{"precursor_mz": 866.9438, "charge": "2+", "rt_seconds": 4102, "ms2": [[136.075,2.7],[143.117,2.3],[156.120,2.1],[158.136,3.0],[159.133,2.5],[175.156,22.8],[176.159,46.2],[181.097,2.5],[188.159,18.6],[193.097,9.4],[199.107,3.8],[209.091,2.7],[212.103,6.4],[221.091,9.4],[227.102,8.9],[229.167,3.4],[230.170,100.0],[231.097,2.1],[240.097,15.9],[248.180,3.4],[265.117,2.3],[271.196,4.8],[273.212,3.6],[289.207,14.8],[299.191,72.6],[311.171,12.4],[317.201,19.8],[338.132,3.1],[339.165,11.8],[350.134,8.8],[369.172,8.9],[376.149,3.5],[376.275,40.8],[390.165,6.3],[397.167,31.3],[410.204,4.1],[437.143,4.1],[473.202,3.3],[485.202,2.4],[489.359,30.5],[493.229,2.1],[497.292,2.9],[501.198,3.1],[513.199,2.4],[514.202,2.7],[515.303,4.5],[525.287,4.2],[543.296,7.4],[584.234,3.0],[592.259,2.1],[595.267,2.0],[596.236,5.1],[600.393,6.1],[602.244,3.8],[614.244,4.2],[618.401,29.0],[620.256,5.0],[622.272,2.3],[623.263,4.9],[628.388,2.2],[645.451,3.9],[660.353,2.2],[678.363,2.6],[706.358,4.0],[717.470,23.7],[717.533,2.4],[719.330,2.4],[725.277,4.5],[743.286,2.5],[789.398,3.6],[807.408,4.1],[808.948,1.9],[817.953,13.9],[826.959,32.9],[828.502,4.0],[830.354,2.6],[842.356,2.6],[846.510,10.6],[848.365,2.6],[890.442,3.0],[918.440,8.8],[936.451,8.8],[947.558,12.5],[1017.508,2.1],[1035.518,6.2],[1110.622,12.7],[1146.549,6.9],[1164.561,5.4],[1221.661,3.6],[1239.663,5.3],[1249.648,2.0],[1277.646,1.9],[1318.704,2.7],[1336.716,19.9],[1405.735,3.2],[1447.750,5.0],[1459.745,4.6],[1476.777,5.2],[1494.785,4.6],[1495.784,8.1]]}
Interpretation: (+229.16)-S(+79.97)PEYTEVELK(+229.16) - 0.99
Chemical formula: C69[13C]8H124N13[15N]2O27P
Monoisotopic mass: 1731.8738 Da
Matched intensity: 44%
Backbone bonds with an ion: 9 of 9
From protein: RNA-binding protein 20 (RBM20, Q5T481)
Protein positions: 1120-1129
Precursor neutral mass: 1731.873 Da
Order not fixed by the main ion series: none
Labelled peaks:
| m/z | ion |
|---|---|
| 136.075 | imm. Y |
| 230.170 | whole tag |
| 369.172 | a1 |
| 376.275 | y1 |
| 390.165 | int. PEY |
| 397.167 | b1 |
| 489.359 | y2 |
| 493.229 | int. YTEV |
| 525.287 | b3-H3PO4 |
| 595.267 | a3 |
| 600.393 | y3-H2O |
| 618.401 | y3 |
| 620.256 | int. PEYTE |
| 623.263 | b3 |
| 660.353 | y9-NH3++ |
| 717.470 | y4 |
| 789.398 | b5-H3PO4 |
| 817.953 | p-H3PO4++ |
| 828.502 | y5-H2O |
| 846.510 | y5 |
| 918.440 | b6-H3PO4 |
| 947.558 | y6 |
| 1017.508 | b7-H3PO4 |
| 1110.622 | y7 |
| 1146.549 | b8-H3PO4 |
| 1221.661 | y8-H2O |
| 1239.663 | y8 |
| 1318.704 | y9-H2O |
| 1336.716 | y9 |

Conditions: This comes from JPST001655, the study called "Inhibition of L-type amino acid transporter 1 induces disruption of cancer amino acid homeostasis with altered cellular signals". Organism: Homo sapiens. Recorded for this sample: material: biliary tract cancer cells; strain: KKU-055; time: 30 min; extract: Fe(III)-IMAC phosphopeptide enrichment. Proteins were proteolysed with trypsin. Which instrument? Q Exactive.